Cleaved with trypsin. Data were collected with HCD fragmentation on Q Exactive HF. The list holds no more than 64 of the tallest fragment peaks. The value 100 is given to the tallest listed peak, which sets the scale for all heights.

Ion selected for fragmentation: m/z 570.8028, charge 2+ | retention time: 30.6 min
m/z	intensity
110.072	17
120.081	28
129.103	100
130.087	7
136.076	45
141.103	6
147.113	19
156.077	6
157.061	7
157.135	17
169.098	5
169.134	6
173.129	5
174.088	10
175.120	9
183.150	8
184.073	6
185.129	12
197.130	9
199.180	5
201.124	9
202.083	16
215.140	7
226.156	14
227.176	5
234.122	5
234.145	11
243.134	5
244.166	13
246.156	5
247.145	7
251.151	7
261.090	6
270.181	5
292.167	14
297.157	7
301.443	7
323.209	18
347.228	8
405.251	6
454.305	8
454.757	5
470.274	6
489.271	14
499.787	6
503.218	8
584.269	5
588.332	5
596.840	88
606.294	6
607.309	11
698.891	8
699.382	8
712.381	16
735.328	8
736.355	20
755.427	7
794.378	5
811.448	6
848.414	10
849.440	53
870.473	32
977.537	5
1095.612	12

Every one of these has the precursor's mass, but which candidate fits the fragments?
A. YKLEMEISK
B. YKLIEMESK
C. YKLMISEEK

Which one? A, YKLEMEISK. How many b and y ions does each candidate match? 11 for A, 8 for B and 7 for C.

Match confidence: 99%
What each peak is: 129.103 -> y1-H2O+, 130.087 -> y1-NH3+, 136.076 -> imm. Y, 147.113 -> y1+, 234.145 -> y2+, 292.167 -> b2+, 347.228 -> y3+, 405.251 -> b3+, 489.271 -> y8++, 503.218 -> internal LEME, 607.309 -> y5+, 736.355 -> y6+, 794.378 -> b6+, 849.440 -> y7+, 977.537 -> y8+